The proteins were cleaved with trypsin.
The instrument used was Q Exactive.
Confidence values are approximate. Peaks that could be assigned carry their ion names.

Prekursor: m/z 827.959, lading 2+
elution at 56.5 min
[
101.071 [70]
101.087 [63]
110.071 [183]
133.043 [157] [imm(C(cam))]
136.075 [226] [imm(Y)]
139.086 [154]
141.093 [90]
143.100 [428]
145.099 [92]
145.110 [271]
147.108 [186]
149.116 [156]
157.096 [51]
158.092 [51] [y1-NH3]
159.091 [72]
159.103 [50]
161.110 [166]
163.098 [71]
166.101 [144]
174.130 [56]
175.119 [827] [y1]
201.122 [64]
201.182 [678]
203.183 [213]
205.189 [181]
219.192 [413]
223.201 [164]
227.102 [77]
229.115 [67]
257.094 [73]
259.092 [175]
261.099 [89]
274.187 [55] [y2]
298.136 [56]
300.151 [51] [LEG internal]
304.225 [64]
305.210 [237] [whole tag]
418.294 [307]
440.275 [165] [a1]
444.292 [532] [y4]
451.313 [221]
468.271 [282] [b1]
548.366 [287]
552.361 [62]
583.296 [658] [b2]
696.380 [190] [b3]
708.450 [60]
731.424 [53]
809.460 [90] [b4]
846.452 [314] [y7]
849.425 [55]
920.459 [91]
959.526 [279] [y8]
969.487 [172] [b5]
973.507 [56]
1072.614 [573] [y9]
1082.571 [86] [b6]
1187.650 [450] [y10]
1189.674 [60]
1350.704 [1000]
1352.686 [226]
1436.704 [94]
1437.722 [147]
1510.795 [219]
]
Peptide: (+304.21)-YDLLC(+57.02)LEGLVR (99%)
Modified residues: an iTRAQ 8-plex tag on the N-terminus and carbamidomethylation on C5
Molecular formula: C67[13C]7H123N18[15N]O21S
Intensity explained: 42%
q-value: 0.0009
Measured neutral mass: 1653.903 Da
Residues the ladder does not order: G8-L9